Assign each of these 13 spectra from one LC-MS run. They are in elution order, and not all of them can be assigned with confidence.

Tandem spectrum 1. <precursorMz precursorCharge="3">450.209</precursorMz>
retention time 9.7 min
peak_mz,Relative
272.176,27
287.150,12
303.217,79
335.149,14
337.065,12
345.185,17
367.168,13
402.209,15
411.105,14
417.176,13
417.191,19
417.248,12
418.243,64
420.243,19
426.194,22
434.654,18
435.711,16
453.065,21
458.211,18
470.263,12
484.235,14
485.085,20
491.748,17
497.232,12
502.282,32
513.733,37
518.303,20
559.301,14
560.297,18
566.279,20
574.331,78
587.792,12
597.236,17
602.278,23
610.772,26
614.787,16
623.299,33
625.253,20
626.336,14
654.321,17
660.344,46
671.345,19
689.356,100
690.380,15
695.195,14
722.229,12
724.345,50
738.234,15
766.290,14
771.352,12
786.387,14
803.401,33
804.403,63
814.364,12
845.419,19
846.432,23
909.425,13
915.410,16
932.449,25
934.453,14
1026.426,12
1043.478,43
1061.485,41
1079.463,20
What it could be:
  GAC[+71.0371]HGQTGM[+15.9949]FPR (confidence 90%)
Formula: C55H85N19O17S2
Matched intensity: 20%
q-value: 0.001
Order not fixed by the main ion series: G1-A2, C3-H4, G5-Q6, M9-F10, P11-R12
Annotation: 272.176 y2+ | 566.279 y4+ | 623.299 y5+ | 724.345 y6+ | 909.425 y8+ | 610.772 y10++ | 625.253 b6+ | 402.209 y3-NH3+ | 502.282 y4-CH4SO+ | 559.301 y5-CH4SO+ | 660.344 y6-CH4SO+ | 766.290 b8-NH3+

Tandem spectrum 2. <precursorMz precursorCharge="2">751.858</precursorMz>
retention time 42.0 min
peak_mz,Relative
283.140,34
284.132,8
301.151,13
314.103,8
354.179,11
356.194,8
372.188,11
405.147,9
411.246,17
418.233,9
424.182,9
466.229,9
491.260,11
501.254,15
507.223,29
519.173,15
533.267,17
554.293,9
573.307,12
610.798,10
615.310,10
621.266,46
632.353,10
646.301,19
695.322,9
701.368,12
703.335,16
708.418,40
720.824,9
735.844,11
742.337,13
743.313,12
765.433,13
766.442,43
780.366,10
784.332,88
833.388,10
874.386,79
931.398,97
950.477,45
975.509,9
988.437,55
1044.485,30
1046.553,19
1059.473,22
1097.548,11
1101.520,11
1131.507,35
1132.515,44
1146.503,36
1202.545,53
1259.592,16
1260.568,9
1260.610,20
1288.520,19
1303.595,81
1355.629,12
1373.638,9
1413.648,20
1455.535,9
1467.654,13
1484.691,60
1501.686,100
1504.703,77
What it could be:
  AQTASLFYNC[+71.0371]EGK (confidence 99%)
Formula: C65H99N17O22S
Matched intensity: 38%
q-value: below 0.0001
Order not fixed by the main ion series: A1-Q2, C10-K13
Annotation: 507.223 y4+ | 621.266 y5+ | 784.332 y6+ | 931.398 y7+ | 1044.485 y8+ | 1131.507 y9+ | 1202.545 y10+ | 1303.595 y11+ | 301.151 b3+ | 372.188 b4+ | 1413.648 y12-H2O+ | 283.140 b3-H2O+ | 354.179 b4-H2O+ | 554.293 b6-H2O+ | 701.368 b7-H2O+ | 1132.515 y9+ isotope

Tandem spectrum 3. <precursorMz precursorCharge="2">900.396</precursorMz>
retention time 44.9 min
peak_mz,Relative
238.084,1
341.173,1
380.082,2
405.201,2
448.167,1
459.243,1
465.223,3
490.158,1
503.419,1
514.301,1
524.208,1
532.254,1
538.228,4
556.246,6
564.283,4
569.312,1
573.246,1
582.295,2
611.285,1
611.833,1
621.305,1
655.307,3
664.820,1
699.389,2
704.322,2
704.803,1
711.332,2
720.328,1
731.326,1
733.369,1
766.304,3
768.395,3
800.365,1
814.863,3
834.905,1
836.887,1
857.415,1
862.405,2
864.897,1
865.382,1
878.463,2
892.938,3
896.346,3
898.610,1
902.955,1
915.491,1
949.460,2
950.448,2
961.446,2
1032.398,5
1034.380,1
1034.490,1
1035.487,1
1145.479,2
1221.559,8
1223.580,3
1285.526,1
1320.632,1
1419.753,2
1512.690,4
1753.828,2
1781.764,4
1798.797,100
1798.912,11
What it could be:
  SGFTYVLHEGEC[+71.0371]C[+71.0371]GR (confidence 90%)
Formula: C76H114N22O25S2
Matched intensity: 14%
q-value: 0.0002
Order not fixed by the main ion series: S1-T4, G10-R15
Annotation: 766.304 y6+ | 448.167 y7++ | 1032.398 y8+ | 1145.479 y9+ | 573.246 y9++ | 704.322 y11++ | 556.246 b5+ | 655.307 b6+ | 768.395 b7+ | 1034.490 b9+ | 538.228 b5-H2O+ | 1035.487 b9+ isotope

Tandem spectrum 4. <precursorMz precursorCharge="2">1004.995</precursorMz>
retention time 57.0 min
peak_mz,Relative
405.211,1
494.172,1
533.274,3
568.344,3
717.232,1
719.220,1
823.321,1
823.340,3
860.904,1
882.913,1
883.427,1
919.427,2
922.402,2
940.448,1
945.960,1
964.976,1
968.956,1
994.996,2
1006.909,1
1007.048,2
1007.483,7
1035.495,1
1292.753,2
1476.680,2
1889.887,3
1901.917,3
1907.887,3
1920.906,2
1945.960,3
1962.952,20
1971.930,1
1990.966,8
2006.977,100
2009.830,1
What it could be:
  YLQQPGC[+71.0371]LLVGTNM[+15.9949]DNR (confidence 90%)
Formula: C84H137N25O28S2
Matched intensity: 6%
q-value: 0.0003
Order not fixed by the main ion series: Y1-Q3, P5-L8, G11-R17
Annotation: 823.340 y7+ | 922.402 y8+ | 1035.495 y9+ | 1476.680 y13+ | 405.211 b3+ | 533.274 b4+

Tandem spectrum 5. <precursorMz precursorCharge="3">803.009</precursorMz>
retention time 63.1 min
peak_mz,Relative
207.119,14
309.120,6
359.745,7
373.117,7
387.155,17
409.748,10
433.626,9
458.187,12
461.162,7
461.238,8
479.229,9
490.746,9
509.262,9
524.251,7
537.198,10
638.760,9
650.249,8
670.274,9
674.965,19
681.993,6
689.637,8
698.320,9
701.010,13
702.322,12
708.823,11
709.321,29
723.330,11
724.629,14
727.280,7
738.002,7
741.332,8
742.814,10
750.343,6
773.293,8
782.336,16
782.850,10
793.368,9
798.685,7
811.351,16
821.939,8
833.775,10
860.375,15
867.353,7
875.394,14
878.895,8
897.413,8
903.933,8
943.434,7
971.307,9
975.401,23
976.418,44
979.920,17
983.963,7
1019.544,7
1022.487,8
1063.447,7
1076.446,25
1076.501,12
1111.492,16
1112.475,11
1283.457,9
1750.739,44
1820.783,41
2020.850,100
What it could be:
  DAAEAEAWM[+15.9949]GEQELHMMGQEK (confidence 90%)
Formula: C99H151N27O37S3
Matched intensity: 29%
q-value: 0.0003
Order not fixed by the main ion series: D1-E4, A7-W8, G10-L14, G18-K21
Annotation: 461.238 y4+ | 723.330 y6+ | 860.375 y7+ | 708.823 y12++ | 782.336 y13++ | 1820.783 y15+ | 975.401 y16++ | 2020.850 y17+ | 387.155 b4+ | 458.187 b5+

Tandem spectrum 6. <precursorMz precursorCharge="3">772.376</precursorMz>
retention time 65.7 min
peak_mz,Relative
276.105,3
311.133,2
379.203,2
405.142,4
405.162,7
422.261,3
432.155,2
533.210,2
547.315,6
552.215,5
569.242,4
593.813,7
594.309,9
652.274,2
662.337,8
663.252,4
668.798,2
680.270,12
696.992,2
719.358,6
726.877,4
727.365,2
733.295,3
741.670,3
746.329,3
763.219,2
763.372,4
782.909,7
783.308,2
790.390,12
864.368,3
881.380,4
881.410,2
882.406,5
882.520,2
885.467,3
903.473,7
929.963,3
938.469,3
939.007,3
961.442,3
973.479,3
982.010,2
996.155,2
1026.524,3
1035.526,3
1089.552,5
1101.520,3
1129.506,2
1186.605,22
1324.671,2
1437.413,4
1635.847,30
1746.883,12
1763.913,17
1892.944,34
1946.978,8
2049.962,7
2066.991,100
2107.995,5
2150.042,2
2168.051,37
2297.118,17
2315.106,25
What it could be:
  FTC[+71.0371]EQALQHPWIAGDTALDK (confidence 99%)
Formula: C103H155N27O32S
Matched intensity: 78%
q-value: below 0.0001
Order not fixed by the main ion series: L7-H9, T16-K20
Annotation: 547.315 y5+ | 662.337 y6+ | 719.358 y7+ | 790.390 y8+ | 903.473 y9+ | 1089.552 y10+ | 1186.605 y11+ | 593.813 y11++ | 782.909 y14++ | 1635.847 y15+ | 1763.913 y16+ | 1892.944 y17+ | 2066.991 y18+ | 2168.051 y19+ | 552.215 b4+ | 680.270 b5+ | 1129.506 b9+ | 763.372 b12++ | 885.467 y9-H2O+ | 1746.883 y16-NH3+ | 938.469 y17-NH3++ | 2049.962 y18-NH3+ | 2150.042 y19-H2O+ | 405.162 b3-H2O+ | 663.252 b5-NH3+ | 733.295 b6-H2O+ | 652.274 a5+ | 1101.520 a9+ | 2315.106 precursor+ | 405.142 internal TC[+71.0371]E | 432.155 internal C[+71.0371]EQ | 594.309 y11++ isotope

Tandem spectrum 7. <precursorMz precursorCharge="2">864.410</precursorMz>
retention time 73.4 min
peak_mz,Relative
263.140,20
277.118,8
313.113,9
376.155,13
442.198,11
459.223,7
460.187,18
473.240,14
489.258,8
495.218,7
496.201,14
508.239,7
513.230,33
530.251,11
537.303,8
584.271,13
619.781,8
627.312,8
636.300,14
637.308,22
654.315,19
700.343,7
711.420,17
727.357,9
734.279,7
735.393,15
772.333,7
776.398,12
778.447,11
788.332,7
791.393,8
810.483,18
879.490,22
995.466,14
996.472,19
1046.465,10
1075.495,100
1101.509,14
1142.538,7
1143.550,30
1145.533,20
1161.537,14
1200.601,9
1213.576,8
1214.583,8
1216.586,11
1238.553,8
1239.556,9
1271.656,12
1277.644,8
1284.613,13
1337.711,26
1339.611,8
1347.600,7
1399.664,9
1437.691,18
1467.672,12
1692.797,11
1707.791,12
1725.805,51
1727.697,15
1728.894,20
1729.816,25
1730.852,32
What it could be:
  AQENAAFSPGQEEPPR (confidence 90%)
Formula: C73H110N22O27
Matched intensity: 10%
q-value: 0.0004
Order not fixed by the main ion series: A1-E3, N4-A5, S8-Q11, E12-R16
Annotation: 627.312 y5+ | 996.472 y9+ | 1143.550 y10+ | 1214.583 y11+ | 1399.664 y13+ | 700.343 y13++ | 1101.509 b11+

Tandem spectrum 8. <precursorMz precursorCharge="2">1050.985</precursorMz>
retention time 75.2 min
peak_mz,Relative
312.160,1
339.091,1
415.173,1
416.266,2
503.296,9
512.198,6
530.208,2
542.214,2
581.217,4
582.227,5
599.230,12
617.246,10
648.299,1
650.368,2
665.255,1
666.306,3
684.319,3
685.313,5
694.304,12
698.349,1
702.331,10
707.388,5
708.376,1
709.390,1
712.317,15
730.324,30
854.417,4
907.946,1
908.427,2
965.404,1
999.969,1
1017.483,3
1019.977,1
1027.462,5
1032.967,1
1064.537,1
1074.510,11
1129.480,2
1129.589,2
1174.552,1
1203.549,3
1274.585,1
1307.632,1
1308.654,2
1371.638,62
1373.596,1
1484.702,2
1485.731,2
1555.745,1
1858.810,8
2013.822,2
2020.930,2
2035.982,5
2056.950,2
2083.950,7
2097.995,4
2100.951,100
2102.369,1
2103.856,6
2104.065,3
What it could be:
  ELGDDSLPAEGYM[+15.9949]GFSLGAR (confidence 99%)
Formula: C90H137N23O33S
Matched intensity: 76%
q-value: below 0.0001
Order not fixed by the main ion series: E1-L2, G3-D5, L17-R20
Annotation: 416.266 y4+ | 503.296 y5+ | 650.368 y6+ | 707.388 y7+ | 854.417 y8+ | 1017.483 y9+ | 1074.510 y10+ | 1203.549 y11+ | 1274.585 y12+ | 1371.638 y13+ | 1484.702 y14+ | 1858.810 y18+ | 530.208 b5+ | 617.246 b6+ | 730.324 b7+ | 1027.462 b10+ | 1307.632 y13-CH4SO+ | 512.198 b5-H2O+ | 599.230 b6-H2O+ | 712.317 b7-H2O+ | 702.331 a7+ | 2100.951 precursor+

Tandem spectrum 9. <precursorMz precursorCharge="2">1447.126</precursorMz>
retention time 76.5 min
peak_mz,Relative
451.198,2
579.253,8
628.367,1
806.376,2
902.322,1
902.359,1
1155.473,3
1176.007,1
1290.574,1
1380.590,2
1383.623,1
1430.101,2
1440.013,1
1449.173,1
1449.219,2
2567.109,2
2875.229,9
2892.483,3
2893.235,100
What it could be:
  EAQNTC[+71.0371]AMLTTFNEIDM[+15.9949]SNIQEM[+15.9949]R (confidence 55%)
Annotation: 451.198 y3+ | 579.253 y4+ | 806.376 y6+ | 1155.473 y9+ | 1380.590 y11-NH3+ | 902.359 b8-H2O+ | 2893.235 precursor+

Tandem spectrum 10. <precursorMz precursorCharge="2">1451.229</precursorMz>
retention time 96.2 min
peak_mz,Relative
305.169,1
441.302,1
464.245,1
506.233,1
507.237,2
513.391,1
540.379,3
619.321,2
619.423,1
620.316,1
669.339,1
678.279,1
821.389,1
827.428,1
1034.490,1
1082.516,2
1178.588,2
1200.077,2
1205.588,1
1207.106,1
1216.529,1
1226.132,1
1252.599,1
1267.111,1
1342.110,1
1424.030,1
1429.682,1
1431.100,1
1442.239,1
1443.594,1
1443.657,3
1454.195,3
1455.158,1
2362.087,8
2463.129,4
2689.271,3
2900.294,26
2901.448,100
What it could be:
  VILITPTPLC[+71.0371]ETAWEEQC[+71.0371]IIQGC[+71.0371]K (confidence 90%)
Formula: C128H209N31O39S3
Matched intensity: 67%
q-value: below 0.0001
Order not fixed by the main ion series: V1-I2, P6-T7, P8-I19, Q21-K24
Annotation: 506.233 y4+ | 619.321 y5+ | 1082.516 y17++ | 2362.087 y19+ | 2463.129 y20+ | 2689.271 y22+ | 540.379 b5+ | 619.423 b6-H2O+ | 1442.239 precursor-H2O++ | 2901.448 precursor+

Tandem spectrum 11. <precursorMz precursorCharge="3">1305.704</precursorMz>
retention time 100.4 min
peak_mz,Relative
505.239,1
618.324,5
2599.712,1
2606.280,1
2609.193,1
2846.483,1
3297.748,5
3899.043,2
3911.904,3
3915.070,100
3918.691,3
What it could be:
  NSFGVIPSTPLAIHTPLM[+15.9949]PNQSIDVSLPLNTLGPVMK (confidence 50%)
  NSFGVIPSTPLAIHTPLMPNQSIDVSLPLNTLGPVM[+15.9949]K (confidence 10%)
The peaks do not settle the modification site.
Annotation under the best match: 3297.748 y31+ | 505.239 b5+ | 618.324 b6+ | 2846.483 b27+ | 3915.070 precursor+

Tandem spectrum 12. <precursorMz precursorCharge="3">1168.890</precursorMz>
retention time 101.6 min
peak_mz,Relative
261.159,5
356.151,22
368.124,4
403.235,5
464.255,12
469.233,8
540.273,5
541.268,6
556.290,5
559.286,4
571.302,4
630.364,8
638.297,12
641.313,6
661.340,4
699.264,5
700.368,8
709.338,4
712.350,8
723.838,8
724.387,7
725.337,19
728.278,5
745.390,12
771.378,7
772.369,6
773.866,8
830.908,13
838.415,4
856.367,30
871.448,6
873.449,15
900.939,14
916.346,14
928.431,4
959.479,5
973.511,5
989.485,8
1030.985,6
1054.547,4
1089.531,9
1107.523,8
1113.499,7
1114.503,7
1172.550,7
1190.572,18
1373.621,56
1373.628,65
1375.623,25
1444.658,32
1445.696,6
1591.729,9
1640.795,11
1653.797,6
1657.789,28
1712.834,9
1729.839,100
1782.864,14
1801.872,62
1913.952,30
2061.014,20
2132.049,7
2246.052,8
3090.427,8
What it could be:
  IFVGNVDGADTTPEELAALFAPYGTVMSC[+71.0371]AVM[+15.9949]K (confidence 90%)
Formula: C155H242N36O50S3
Matched intensity: 53%
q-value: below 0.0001
Order not fixed by the main ion series: I1-F2, V3-V6, G8-A9, D10-T11, P13-A17, A18-L19, P22-Y23, G24-V26, A30-K33
Annotation: 464.255 y4+ | 638.297 y5+ | 725.337 y6+ | 856.367 y7+ | 1113.499 y10+ | 1373.628 y12+ | 1444.658 y13+ | 1591.729 y14+ | 261.159 b2+ | 630.364 b6+ | 745.390 b7+ | 873.449 b9+ | 1089.531 b11+ | 1190.572 b12+ | 1729.839 b17+ | 1913.952 b19+ | 2061.014 b20+ | 2132.049 b21+ | 1172.550 b12-H2O+ | 1640.795 b16-H2O+ | 1712.834 b17-NH3+ | 1782.864 b18-H2O+ | 403.235 internal AALF | 469.233 internal PEEL | 1114.503 y10+ isotope

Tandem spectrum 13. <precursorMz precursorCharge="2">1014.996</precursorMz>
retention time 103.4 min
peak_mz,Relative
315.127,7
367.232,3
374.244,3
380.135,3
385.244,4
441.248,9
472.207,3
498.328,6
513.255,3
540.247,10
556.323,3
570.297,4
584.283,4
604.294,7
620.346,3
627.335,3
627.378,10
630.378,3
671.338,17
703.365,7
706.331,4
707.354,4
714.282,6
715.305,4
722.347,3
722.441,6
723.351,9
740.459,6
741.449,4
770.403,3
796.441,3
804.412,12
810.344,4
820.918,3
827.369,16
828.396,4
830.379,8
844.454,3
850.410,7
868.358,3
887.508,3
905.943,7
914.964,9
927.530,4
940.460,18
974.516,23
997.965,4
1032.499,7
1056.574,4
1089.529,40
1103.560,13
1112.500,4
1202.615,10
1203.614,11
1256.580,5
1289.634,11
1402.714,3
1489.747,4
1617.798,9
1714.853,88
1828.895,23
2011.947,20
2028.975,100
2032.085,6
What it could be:
  AENPQC[+71.0371]LLGDFVTEFFK (confidence 99%)
Formula: C93H137N21O28S
Matched intensity: 62%
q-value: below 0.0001
Order not fixed by the main ion series: A1-E2, F15-K17
Annotation: 441.248 y3+ | 570.297 y4+ | 671.338 y5+ | 770.403 y6+ | 1032.499 y8+ | 1089.529 y9+ | 1202.615 y10+ | 1489.747 y12+ | 1617.798 y13+ | 1714.853 y14+ | 1828.895 y15+ | 914.964 y15++ | 315.127 b3+ | 540.247 b5+ | 714.282 b6+ | 827.369 b7+ | 940.460 b8+ | 1112.500 b10+ | 905.943 y15-H2O++ | 810.344 b7-NH3+ | 2028.975 precursor+ | 1203.614 y10+ isotope
Probable second peptide in the scan: GLTLIELWEGLTVDDVQK, charge 2, m/z 1015.04; its peaks: 385.244 b4+ | 498.328 b5+ | 604.294 y5+ | 703.365 y6+ | 740.459 b7+ | 804.412 y7+ | 974.516 y9+ | 1103.560 y10+ | 1289.634 y11+ | 1402.714 y12+

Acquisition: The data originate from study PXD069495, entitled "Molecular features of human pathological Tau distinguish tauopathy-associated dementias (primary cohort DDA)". Sample origin: Homo sapiens. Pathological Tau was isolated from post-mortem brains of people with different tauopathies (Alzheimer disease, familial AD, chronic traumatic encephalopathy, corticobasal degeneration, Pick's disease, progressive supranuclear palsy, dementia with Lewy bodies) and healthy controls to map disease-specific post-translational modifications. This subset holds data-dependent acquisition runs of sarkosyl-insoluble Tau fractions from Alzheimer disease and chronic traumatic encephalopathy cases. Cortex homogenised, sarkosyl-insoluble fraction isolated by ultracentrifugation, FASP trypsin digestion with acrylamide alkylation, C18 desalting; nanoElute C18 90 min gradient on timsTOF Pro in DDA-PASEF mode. Sample conditions: material: cerebral cortex; clinical group: chronic traumatic encephalopathy; extract: sarkosyl-insoluble fraction. Peptides were generated by digestion with trypsin. Measured on timsTOF Pro.